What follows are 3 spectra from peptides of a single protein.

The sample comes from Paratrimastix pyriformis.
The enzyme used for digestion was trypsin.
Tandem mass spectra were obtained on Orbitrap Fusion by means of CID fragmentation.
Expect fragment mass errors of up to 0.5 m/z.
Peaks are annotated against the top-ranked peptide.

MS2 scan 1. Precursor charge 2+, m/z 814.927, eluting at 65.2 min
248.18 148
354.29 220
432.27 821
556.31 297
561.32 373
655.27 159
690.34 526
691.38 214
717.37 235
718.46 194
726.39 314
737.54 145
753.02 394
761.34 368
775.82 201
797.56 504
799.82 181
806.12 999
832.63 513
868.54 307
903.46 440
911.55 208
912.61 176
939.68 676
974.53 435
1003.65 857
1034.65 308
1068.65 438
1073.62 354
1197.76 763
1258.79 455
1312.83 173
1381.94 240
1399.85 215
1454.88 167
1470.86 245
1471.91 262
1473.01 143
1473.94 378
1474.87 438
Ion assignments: 354.29 is y3-NH3; 432.27 is b2; 556.31 is y5; 561.32 is b3; 655.27 is y6; 690.34 is b4; 691.38 is b4 isotope; 726.39 is y7; 761.34 is b5; 797.56 is y8; 806.12 is precursor-H2O^2+; 832.63 is b6; 868.54 is y9; 903.46 is b7; 939.68 is y10; 974.53 is b8; 1068.65 is y11; 1073.62 is b9; 1197.76 is y12; 1258.79 is b11; 1312.83 is y13; 1454.88 is b13
Peptide call: [+229.1629]-SDEEAAAAVGQPVR [99%]

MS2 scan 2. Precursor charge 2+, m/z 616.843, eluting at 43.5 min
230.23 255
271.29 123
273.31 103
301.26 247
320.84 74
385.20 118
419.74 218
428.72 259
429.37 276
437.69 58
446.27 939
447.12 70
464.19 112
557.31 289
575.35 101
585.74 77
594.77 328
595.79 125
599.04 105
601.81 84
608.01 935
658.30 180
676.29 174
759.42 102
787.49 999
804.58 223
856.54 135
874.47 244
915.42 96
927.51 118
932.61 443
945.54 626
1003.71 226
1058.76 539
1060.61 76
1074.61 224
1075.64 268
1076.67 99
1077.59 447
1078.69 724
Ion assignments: 271.29 is y2-NH3; 273.31 is a1; 301.26 is b1; 429.37 is b2; 446.27 is y4; 447.12 is y4 isotope; 557.31 is b3; 575.35 is y5; 608.01 is precursor-H2O^2+; 658.30 is b4; 676.29 is y6; 759.42 is a5; 787.49 is b5; 804.58 is y7; 856.54 is b6-H2O; 874.47 is b6; 915.42 is y8-NH3; 927.51 is b7-H2O; 932.61 is y8; 945.54 is b7; 1058.76 is b8
Peptide call: [+229.1629]-AQQTESALR [99%]

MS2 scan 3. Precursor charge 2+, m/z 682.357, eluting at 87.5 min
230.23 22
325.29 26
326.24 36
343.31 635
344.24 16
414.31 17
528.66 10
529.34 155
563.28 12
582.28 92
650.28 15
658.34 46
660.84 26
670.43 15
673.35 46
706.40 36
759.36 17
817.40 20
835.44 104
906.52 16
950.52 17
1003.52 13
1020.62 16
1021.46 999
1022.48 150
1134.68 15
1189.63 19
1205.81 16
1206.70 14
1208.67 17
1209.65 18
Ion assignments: 325.29 is y3-H2O; 326.24 is y3-NH3; 343.31 is b1 or y3; 414.31 is b2; 529.34 is b3; 658.34 is b4; 673.35 is precursor-H2O^2+; 706.40 is y6; 817.40 is y7-H2O; 835.44 is y7; 906.52 is b6; 1021.46 is y9; 1022.48 is y9 isotope; 1189.63 is b9
Peptide call: [+229.1629]-LADETFDPAR [99%]

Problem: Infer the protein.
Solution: ubiquitinyl hydrolase 1 (PAPYR_9203, A0ABQ8UD28).

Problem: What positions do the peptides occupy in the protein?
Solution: LADETFDPAR (130-139), SDEEAAAAVGQPVR (1073-1086), AQQTESALR (1163-1171).

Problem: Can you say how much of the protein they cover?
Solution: 3%, that is 33 of 1225 residues.